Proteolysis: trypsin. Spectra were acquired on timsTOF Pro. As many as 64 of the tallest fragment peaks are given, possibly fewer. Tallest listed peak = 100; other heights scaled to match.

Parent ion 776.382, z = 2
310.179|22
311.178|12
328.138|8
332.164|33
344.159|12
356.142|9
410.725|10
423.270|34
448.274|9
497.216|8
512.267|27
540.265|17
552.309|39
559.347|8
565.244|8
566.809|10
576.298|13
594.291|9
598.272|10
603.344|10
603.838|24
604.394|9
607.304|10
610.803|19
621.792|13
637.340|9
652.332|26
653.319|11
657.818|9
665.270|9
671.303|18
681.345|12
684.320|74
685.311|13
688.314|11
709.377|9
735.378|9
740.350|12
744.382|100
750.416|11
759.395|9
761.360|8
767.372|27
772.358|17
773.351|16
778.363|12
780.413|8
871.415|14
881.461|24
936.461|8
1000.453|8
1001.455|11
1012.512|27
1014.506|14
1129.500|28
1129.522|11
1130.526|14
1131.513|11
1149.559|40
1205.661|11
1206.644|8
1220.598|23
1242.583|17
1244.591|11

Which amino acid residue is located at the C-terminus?
The residue is lysine (K).

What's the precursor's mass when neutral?
Applying (m/z − 1.00728) × 2 yields 1550.749 Da.

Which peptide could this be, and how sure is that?
- AIM[Oxidation]AHMTVEEIYK	99%

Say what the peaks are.
310.179 y2, 332.164 b3, 512.267 a5, 540.265 b5, 607.304 b6-64, 610.803 y10^2, 621.792 b11^2, 671.303 b6, 681.345 y5, 684.320 y11^2, 744.382 precursor-64^2, 767.372 precursor-18^2, 780.413 y6, 871.415 b8, 881.461 y7, 936.461 b9-64, 1000.453 b9, 1001.455 b9+i, 1129.500 b10, 1149.559 y9, 1220.598 y10, 1242.583 b11

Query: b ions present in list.
b3, b5, b6, b8, b9, b10 and b11.